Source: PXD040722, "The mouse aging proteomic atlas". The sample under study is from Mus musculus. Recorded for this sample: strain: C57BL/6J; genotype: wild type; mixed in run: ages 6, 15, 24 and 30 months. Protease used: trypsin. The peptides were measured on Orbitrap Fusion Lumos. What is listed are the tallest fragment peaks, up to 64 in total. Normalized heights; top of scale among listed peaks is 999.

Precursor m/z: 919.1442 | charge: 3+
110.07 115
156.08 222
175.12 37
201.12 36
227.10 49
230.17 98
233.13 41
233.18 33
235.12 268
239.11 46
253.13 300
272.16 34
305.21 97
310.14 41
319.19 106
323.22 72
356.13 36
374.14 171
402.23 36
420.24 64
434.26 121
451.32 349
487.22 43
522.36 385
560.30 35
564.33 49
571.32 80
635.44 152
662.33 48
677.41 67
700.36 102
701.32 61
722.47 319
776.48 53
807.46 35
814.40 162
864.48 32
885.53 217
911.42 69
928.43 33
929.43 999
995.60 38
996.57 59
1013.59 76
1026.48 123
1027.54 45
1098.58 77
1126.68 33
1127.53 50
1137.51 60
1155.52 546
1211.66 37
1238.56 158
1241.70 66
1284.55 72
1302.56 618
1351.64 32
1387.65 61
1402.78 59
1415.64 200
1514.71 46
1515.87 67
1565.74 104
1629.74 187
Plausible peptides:
* (+304.21)-EHENDPEM(+15.99)LVDLQYSLAK(+304.21) [0.99]
Chemical formula: C108[13C]14H193N25[15N]4O40S
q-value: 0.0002
Source protein: Dedicator of cytokinesis protein 9 (Dock9, Q8BIK4)
Protein positions: 1597-1614
Residues the ladder does not order: none
Annotation:
* 451.32 = y1
* 522.36 = y2
* 635.44 = y3
* 722.47 = y4
* 885.53 = y5
* 1013.59 = y6
* 1126.68 = y7
* 1241.70 = y8
* 434.26 = b1
* 571.32 = b2
* 700.36 = b3
* 814.40 = b4
* 929.43 = b5
* 1026.48 = b6
* 1155.52 = b7
* 1302.56 = b8
* 1415.64 = b9
* 1514.71 = b10
* 1629.74 = b11
* 996.57 = y6-NH3
* 911.42 = b5-H2O
* 1137.51 = b7-H2O
* 1238.56 = b8-CH4SO
* 1284.55 = b8-H2O
* 1351.64 = b9-CH4SO
* 1565.74 = b11-CH4SO
* 1127.53 = a7
* 1387.65 = a9
* 201.12 = SL internal
* 227.10 = PE internal
* 272.16 = SLA internal
* 356.13 = PEM(+15.99)-H2O internal
* 374.14 = PEM(+15.99) internal
* 487.22 = PEM(+15.99)L internal
* 701.32 = PEM(+15.99)LVD internal
* 110.07 = immonium H
* 305.21 = whole tag